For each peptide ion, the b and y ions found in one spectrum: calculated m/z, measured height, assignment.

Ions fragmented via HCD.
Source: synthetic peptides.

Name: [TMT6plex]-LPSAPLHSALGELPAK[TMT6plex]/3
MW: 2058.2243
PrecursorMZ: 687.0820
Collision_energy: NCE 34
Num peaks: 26
272.686 40 y3++
343.254 140 b1
376.276 140 y1
447.313 50 y2
473.290 300 b7++
516.806 400 b8++
527.339 20 b3
544.366 999 y3
552.324 330 b9++
598.376 160 b4
608.866 210 b10++
626.367 40 y10++
637.377 150 b11++
657.450 180 y4
695.429 20 b5
701.898 440 b12++
731.435 10 y12++
758.440 130 b13++
786.492 70 y5
808.513 310 b6
843.514 300 y6
858.996 30 y15++
945.572 30 b7
956.598 110 y7
1027.635 70 y8
1114.667 70 y9

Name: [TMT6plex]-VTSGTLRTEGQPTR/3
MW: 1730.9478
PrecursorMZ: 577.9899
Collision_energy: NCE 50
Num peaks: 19
175.119 999 y1
276.167 80 y2
329.239 480 b1
373.219 300 y3
430.286 250 b2
472.790 50 b7++
501.278 30 y4
517.318 260 b3
523.314 10 b8++
558.299 360 y5
574.340 500 b4
587.835 90 b9++
608.326 10 y11++
616.346 90 b10++
675.387 320 b5
680.375 30 b11++
687.342 120 y6
788.390 170 y7
1158.623 20 y10

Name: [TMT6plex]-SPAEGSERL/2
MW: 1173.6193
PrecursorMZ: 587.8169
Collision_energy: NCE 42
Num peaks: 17
132.102 60 y1
288.203 400 y2
317.202 999 b1
414.255 20 b2
417.246 50 y3
429.719 30 y8++
485.292 350 b3
504.278 30 y4
522.270 210 b8++
561.299 430 y5
614.335 360 b4
671.356 260 b5
690.342 70 y6
758.388 200 b6
761.379 90 y7
858.432 480 y8
887.431 160 b7

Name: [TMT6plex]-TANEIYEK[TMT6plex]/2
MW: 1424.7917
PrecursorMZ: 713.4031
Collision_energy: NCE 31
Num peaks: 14
331.218 649 b1
376.276 999 y1
402.255 270 b2
505.318 260 y2
516.298 280 b3
645.341 829 b4
668.382 969 y3
758.425 729 b5
781.466 470 y4
910.508 210 y5
921.488 260 b6
1024.551 260 y6
1050.531 460 b7
1095.588 769 y7

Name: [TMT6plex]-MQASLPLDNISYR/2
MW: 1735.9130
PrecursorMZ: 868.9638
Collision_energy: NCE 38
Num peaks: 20
175.119 390 y1
338.182 61 y2
361.211 439 b1
425.214 110 y3
489.269 390 b2
538.298 61 y4
560.306 219 b3
647.338 573 b4
652.341 999 y5
760.422 621 b5
767.368 73 y6
857.475 24 b6
970.559 73 b7
977.505 378 y8
1085.586 171 b8
1090.589 85 y9
1177.621 134 y10
1199.629 73 b9
1248.658 146 y11
1376.717 85 y12